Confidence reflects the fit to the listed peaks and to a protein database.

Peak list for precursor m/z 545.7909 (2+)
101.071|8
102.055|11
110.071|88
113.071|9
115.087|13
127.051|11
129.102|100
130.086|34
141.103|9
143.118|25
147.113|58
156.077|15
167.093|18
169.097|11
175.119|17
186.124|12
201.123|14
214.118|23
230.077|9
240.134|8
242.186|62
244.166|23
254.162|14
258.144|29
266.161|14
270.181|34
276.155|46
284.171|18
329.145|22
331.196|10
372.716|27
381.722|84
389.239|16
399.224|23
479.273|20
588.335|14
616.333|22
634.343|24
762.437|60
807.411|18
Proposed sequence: VNDPRPQHK, 0.95
Modified residues: none; Formula: C46H75N17O14; Matched intensity: 54%; Bond coverage: 4 of 8; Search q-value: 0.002; From protein: Bleomycin hydrolase (BLMH, Q13867); Neutral mass: 1089.567 Da
Peaks accounted for: imm. Q (101.071), imm. H (110.071), y1-H2O (129.102), y1-NH3 (130.086), y1 (147.113), a2 (186.124), b2 (214.118), y2-H2O (266.161), y2 (284.171), b3 (329.145), y6^2+ (381.722), internal PRPQ (479.273), internal PRPQH (616.333), y6 (762.437), b7 (807.411)

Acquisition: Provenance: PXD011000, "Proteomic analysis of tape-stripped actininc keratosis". This sample is of Homo sapiens origin. Experimental condition: material: skin stratum corneum (tape strip); clinical group: actinic keratosis lesion. Enzyme used for proteolysis: trypsin. Data were collected with HCD fragmentation on Q Exactive.